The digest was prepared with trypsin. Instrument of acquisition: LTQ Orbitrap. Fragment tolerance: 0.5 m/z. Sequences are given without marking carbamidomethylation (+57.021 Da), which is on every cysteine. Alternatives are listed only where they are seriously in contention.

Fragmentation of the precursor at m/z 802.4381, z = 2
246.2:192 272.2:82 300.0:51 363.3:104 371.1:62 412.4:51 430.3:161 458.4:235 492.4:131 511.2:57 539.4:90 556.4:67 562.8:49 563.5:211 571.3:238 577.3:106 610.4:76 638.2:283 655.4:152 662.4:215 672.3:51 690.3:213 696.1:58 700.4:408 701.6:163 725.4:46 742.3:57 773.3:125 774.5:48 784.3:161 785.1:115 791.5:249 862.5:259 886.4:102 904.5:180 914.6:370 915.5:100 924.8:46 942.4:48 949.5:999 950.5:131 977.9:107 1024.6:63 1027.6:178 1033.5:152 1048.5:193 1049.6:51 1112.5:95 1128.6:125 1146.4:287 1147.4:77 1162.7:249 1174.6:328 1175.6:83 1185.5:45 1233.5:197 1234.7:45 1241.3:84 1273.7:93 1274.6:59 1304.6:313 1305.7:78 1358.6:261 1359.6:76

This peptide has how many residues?
Number of residues: 14.

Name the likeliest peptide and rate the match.
SDKVFLTIELPDAR (99%)

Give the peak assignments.
246.2: y2+
571.3: y5+
700.4: y6+
914.6: y8+
1027.6: y9+
1174.6: y10+
1273.7: y11+
430.3: b4+
577.3: b5+
690.3: b6+
791.5: b7+
904.5: b8+
1033.5: b9+
1358.6: b12+
412.4: b4-H2O+
672.3: b6-H2O+
1128.6: b10-H2O+
662.4: a6+
915.5: y8+ isotope
1175.6: y10+ isotope
1274.6: y11+ isotope
1359.6: b12+ isotope

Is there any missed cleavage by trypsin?
1, after K3.

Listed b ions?
b4, b5, b6, b7, b8, b9 and b12.

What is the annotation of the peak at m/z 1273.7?
The ion y11+ accounts for m/z 1273.7: the last 11 residues (VFLTIELPDAR), charge 1+.